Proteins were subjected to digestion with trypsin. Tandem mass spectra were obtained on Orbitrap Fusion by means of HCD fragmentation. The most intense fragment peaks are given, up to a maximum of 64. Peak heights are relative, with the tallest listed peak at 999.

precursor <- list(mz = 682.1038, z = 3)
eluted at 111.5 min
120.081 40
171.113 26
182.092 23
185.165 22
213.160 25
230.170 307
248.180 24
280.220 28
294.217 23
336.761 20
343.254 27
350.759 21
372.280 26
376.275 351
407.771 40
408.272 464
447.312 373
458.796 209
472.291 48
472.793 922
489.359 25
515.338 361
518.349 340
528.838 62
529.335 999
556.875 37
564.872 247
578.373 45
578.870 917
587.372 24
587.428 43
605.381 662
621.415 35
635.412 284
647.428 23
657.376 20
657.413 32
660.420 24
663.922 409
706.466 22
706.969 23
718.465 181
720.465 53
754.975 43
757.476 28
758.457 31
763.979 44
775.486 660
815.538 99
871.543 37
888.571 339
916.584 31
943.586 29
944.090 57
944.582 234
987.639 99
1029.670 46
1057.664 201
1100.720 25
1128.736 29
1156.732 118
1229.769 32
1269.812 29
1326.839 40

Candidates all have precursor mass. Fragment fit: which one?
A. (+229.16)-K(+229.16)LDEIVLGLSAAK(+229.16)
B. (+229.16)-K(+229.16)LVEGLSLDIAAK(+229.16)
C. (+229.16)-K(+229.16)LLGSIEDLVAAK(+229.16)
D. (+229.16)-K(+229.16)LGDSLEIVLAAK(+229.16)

It's A: (+229.16)-K(+229.16)LDEIVLGLSAAK(+229.16). Matching the b and y ions to the spectrum gives 27 for A, 7 for B, 7 for C and 7 for D.

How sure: near certain, 99%
Ion assignments:
* 171.11 = internal LG
* 185.17 = internal IV-CO
* 213.16 = internal IV
* 230.17 = whole tag
* 294.22 = b1 2+
* 350.76 = b2 2+
* 376.28 = y1
* 408.27 = b3 2+
* 447.31 = y2
* 472.79 = b4 2+
* 518.35 = y3
* 529.34 = b5 2+
* 578.87 = b6 2+
* 587.37 = y4-H2O
* 587.43 = b1
* 605.38 = y4
* 635.41 = b7 2+
* 663.92 = b8 2+
* 718.47 = y5
* 720.47 = b9 2+
* 754.98 = b10-H2O 2+
* 757.48 = y6-H2O
* 758.46 = y6-NH3
* 763.98 = b10 2+
* 775.49 = y6
* 815.54 = b3
* 871.54 = y7-NH3
* 888.57 = y7
* 916.58 = a4
* 944.58 = b4
* 987.64 = y8
* 1029.67 = a5
* 1057.66 = b5
* 1100.72 = y9
* 1128.74 = a6
* 1156.73 = b6
* 1229.77 = y10
* 1269.81 = b7
* 1326.84 = b8